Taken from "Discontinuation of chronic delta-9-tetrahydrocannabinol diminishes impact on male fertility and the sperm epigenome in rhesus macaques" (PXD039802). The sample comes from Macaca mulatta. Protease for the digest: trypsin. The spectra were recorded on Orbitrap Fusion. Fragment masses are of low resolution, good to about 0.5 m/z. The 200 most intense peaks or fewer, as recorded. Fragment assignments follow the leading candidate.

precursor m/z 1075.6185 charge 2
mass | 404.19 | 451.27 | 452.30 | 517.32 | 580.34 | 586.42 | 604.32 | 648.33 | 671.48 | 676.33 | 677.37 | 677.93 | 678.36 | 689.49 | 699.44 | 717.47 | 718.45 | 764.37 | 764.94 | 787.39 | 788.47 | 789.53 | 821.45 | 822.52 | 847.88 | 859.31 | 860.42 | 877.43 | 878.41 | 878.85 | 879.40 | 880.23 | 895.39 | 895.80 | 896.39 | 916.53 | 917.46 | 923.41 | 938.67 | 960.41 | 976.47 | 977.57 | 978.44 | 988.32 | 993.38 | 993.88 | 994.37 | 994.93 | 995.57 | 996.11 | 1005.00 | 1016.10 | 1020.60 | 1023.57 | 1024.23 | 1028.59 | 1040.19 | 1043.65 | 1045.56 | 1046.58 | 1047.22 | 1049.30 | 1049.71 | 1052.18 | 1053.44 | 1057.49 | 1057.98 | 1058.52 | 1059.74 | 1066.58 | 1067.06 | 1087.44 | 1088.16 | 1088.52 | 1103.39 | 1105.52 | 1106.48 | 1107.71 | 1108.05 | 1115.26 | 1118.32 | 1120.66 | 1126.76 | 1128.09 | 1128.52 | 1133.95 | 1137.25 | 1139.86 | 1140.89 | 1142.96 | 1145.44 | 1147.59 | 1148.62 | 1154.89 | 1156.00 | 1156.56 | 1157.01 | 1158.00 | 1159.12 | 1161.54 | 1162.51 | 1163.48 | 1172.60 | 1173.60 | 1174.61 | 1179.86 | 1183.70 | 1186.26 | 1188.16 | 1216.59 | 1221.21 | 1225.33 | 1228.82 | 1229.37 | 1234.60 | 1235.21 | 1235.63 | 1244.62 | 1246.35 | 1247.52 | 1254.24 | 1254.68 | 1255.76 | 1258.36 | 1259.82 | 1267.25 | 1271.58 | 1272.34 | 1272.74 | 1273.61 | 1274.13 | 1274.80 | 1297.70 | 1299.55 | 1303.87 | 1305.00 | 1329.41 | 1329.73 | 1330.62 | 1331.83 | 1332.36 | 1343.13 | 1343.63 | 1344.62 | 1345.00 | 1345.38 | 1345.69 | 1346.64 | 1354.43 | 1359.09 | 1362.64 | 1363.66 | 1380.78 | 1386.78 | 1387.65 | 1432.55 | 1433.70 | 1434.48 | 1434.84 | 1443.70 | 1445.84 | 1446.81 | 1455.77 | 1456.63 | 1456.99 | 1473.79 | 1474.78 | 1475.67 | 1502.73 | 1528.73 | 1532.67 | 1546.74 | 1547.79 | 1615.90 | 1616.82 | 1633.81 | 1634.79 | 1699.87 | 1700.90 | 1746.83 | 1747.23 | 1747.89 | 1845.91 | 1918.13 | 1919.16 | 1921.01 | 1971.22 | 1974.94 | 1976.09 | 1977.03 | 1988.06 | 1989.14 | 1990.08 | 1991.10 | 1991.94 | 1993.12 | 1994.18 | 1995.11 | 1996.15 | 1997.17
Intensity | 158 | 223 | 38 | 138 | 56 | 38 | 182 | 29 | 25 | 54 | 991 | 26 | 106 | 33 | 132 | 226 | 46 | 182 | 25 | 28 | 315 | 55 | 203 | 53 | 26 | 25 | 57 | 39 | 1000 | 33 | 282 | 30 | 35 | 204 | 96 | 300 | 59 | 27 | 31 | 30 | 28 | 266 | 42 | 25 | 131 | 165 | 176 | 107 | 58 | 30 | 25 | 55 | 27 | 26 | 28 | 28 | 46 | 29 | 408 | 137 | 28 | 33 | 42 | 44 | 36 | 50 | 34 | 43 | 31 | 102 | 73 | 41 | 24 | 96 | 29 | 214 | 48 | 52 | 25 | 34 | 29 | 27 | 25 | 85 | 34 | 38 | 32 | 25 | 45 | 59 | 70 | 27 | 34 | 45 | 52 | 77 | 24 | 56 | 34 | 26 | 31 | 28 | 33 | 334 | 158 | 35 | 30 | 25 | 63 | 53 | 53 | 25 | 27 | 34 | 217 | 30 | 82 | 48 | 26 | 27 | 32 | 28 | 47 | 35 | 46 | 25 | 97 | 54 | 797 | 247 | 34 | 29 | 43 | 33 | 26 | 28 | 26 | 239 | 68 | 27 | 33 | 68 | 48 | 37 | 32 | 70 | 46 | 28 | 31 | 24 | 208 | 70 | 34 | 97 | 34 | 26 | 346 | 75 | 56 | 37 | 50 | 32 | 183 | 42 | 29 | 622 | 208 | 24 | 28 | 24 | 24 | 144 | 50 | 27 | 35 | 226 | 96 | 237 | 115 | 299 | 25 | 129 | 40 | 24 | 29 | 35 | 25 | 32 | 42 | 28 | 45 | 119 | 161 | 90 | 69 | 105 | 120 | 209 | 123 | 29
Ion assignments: y1 at 451.27, y2 at 580.34, y3 at 677.37, y4 at 764.37, y5 at 821.45, y6 at 878.41, y7 at 977.57, y8 at 1105.52, y9 at 1234.60, y10 at 1362.64, y11 at 1433.70, y12 at 1546.74, y13 at 1633.81, y14 at 1746.83, b1 at 404.19, b2 at 517.32, b3 at 604.32, b4 at 717.47, b5 at 788.47, b6 at 916.53, b7 at 1045.56, b8 at 1173.60, b9 at 1272.74, b10 at 1329.73, b11 at 1386.78, b12 at 1473.79, b14 at 1699.87, y6-H2O at 860.42, y8-NH3 at 1088.52, y9-H2O at 1216.59, y13-H2O at 1615.90, y13-NH3 at 1616.82, b3-H2O at 586.42, b4-H2O at 699.44, b7-NH3 at 1028.59, b8-NH3 at 1156.56, b9-H2O at 1254.68, b9-NH3 at 1255.76, b12-H2O at 1455.77, a4 at 689.49, precursor-H2O^2 at 1066.58, y1 13C at 452.30, b4 13C at 718.45, b5 13C at 789.53, y5 13C at 822.52, b6 13C at 917.46, y7 13C at 978.44, b7 13C at 1046.58, y8 13C at 1106.48, b8 13C at 1174.61, b9 13C at 1273.61, b10 13C at 1330.62, y10 13C at 1363.66, b11 13C at 1387.65, b12-H2O 13C at 1456.63, b12 13C at 1474.78, y12 13C at 1547.79, y13 13C at 1634.79, b14 13C at 1700.90
Rank 1: [TMTpro]-VLSLAQEQVGGSPEK[TMTpro]
Probability correct: 0.99
Next best: none in contention
Modifications: a TMTpro tag on the N-terminus and a TMTpro tag on K15; Chemical formula: C82[13C]14H162N20[15N]4O30; Measured neutral mass: 2149.222 Da; Order not shown by the fragments: none